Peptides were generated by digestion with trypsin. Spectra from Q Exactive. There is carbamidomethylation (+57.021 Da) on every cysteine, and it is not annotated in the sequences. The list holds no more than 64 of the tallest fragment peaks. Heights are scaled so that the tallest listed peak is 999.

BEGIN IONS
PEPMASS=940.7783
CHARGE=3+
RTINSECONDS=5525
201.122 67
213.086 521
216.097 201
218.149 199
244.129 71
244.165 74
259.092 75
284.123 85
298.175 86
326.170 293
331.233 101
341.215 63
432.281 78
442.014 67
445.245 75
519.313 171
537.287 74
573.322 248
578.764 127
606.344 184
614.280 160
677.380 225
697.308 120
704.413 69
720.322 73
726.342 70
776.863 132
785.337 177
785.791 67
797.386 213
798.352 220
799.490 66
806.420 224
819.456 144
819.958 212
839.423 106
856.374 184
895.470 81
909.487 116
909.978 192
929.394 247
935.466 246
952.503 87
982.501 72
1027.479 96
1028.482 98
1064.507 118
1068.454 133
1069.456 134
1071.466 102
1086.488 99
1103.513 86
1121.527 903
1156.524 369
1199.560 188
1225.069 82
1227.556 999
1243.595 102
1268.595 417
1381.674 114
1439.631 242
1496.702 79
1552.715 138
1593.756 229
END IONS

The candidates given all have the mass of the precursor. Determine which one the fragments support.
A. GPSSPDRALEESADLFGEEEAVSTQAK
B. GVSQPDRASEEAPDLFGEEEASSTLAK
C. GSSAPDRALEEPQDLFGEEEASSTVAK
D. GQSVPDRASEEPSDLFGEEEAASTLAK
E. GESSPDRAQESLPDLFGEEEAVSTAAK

B
Matches among the b and y ions: 1 for A, 26 for B, 1 for C, 8 for D and 1 for E.

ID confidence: 0.99
Annotation: [(218.149, "y2"), (331.233, "y3"), (432.281, "y4"), (519.313, "y5"), (606.344, "y6"), (677.380, "y7"), (806.420, "y8"), (935.466, "y9"), (1064.507, "y10"), (1121.527, "y11"), (1268.595, "y12"), (1381.674, "y13"), (1496.702, "y14"), (1593.756, "y15"), (797.386, "y15++"), (1225.069, "y23++"), (244.129, "b3"), (1027.479, "b10"), (1156.524, "b11"), (578.764, "b11++"), (1227.556, "b12"), (614.280, "b12++"), (1439.631, "b14"), (720.322, "b14++"), (1552.715, "b15"), (776.863, "b15++"), (201.122, "y2-NH3"), (1103.513, "y11-H2O"), (1199.560, "a12"), (213.086, "PD internal"), (216.097, "SQ internal"), (259.092, "EE internal"), (284.123, "APD internal"), (326.170, "PDL internal"), (1028.482, "b10 isotope")]